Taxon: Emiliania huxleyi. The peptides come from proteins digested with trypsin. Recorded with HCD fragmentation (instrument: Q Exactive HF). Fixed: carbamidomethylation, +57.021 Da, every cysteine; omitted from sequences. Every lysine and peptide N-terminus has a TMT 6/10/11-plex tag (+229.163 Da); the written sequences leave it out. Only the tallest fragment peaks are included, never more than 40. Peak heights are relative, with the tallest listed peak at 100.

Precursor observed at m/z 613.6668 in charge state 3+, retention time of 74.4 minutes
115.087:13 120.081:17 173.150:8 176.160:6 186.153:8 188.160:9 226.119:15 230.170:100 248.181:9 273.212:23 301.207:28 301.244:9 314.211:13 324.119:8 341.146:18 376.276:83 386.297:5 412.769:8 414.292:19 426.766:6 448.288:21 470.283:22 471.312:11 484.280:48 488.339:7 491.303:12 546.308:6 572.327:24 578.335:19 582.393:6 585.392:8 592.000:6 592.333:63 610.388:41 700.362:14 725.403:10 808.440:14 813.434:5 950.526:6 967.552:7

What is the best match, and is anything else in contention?
ALGRPQDM[Oxidation]FSDK (very strong)

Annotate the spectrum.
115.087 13 ?
120.081 17 F immonium
173.150 8 ?
176.160 6 ?
186.153 8 ?
188.160 9 ?
226.119 15 int PQ
230.170 100 intact tag
248.181 9 ?
273.212 23 a1
301.207 28 b1
301.244 9 ?
314.211 13 b4²⁺
324.119 8 ?
341.146 18 int PQD
376.276 83 y1
386.297 5 a2
412.769 8 ?
414.292 19 b2
426.766 6 b6²⁺
448.288 21 ?
470.283 22 ?
471.312 11 b3
484.280 48 b7²⁺
488.339 7 ?
491.303 12 y2
546.308 6 ?
572.327 24 ?
578.335 19 y3
582.393 6 ?
585.392 8 ?
592.000 6 ?
592.333 63 parent-CH4SO³⁺
610.388 41 b4-NH3
700.362 14 ?
725.403 10 y4
808.440 14 y5-CH4SO
813.434 5 ?
950.526 6 b7-NH3
967.552 7 b7

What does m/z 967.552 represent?
The peak at m/z 967.552 is b7: the first 7 residues (ALGRPQD), charge 1+.